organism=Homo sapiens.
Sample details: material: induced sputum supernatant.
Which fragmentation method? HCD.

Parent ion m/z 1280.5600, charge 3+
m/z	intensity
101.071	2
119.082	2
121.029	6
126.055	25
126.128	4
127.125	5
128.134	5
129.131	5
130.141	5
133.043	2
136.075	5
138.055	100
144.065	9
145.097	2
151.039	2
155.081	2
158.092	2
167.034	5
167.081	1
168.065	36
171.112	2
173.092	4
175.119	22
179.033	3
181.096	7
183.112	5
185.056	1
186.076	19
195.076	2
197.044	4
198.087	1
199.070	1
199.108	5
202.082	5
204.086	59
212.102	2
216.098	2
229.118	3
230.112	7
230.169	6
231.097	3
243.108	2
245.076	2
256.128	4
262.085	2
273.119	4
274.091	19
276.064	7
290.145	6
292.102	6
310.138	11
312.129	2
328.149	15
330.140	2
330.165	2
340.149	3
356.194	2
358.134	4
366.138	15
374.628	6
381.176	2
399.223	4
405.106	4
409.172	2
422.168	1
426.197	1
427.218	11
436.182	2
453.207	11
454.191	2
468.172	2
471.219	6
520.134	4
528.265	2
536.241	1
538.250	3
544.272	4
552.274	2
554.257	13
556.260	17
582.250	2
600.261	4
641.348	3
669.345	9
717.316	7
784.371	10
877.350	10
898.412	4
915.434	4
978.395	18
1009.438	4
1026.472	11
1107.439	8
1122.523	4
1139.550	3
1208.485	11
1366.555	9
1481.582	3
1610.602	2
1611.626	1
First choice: PTEVELDNQIVTATQSNIC[+57.0215]DEDSATETC[+57.0215]YTYDR as its M+1 isotope [very likely, 85%]; none of these [long shot, 15%]
Modified residues: carbamidomethylation on C19 and carbamidomethylation on C28
Elemental formula: C157H244N42O66S2
Theoretical neutral mass: 3837.6469 Da
Matched intensity: 40%
Cleavages seen: 20 of 32
From protein: Immunoglobulin J chain (JCHAIN, P01591)
Organism: Homo sapiens
Order not shown by the fragments: P1-T2, V11-E21, S23-A24
Annotated peaks: Imm-Q 101.07; Imm-C(cam) 133.04; Imm-Y 136.08; y1-NH3+ 158.09; a2+ 171.11; y1+ 175.12; b2-H2O+ 181.10; b2+ 199.11; y2-NH3+ 273.12; y2+ 290.15; b3-H2O+ 310.14; int(QSN-H2O) 312.13; b3+ 328.15; int(QSN) 330.14; int(TEV) 330.17; int(NQI) 356.19; int(DNQ) 358.13; a4+ 399.22; int(C[+57.0215]DE) 405.11; b4+ 427.22; y3-NH3+ 436.18; y3+ 453.21; int(LDNQ) 471.22; int(C[+57.0215]DED) 520.13; a5+ 528.27; y4-H2O+ 536.24; b5-H2O+ 538.25; y4+ 554.26; b5+ 556.26; a6+ 641.35; b6+ 669.35; y5+ 717.32; b7+ 784.37; y6+ 877.35; b8+ 898.41; y7+ 978.40; b9-NH3+ 1009.44; b9+ 1026.47; y8+ 1107.44; b10-NH3+ 1122.52; b10+ 1139.55; y9+ 1208.49; y11+ 1366.56; y12+ 1481.58